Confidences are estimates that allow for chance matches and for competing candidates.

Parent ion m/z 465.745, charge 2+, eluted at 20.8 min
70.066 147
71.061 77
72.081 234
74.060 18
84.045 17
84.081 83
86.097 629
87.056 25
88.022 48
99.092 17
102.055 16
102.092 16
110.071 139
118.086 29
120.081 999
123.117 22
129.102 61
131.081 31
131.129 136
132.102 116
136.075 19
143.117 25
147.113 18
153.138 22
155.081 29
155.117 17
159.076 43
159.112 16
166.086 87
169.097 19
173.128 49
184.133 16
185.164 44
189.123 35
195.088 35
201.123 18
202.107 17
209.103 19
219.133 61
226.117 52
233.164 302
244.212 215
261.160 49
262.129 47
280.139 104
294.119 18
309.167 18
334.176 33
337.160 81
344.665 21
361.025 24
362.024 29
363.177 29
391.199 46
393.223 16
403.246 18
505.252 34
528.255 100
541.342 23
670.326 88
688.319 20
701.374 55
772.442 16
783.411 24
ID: FLAAHGPAF
How sure: very high, 99%
Mods: none
Intensity explained: 62%
Backbone bonds with an ion: 6 of 8
Species: Homo sapiens
Explained peaks: 166.086 is y1, 334.176 is y3, 391.199 is y4, 528.255 is y5, 670.326 is y7, 783.411 is y8, 261.160 is b2, 233.164 is a2, 155.081 is int. GP, 169.097 is int. PA, 195.088 is int. HG, 209.103 is int. AH, 226.117 is int. GPA, 280.139 is int. AAH, 337.160 is int. AAHG, 363.177 is int. AHGP, 393.223 is int. LAAH, 70.066 is imm P, 86.097 is imm L/I, 110.071 is imm H, 120.081 is imm F

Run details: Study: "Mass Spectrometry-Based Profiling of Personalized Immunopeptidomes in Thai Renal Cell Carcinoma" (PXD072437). Sample organism: Homo sapiens. Sample details: material: kidney tumour tissue; clinical group: renal cell carcinoma; extract: HLA class I immunopeptides (W6/32 immunoprecipitation); fraction: 4. Protease digestion: not performed. Measured on Q Exactive HF.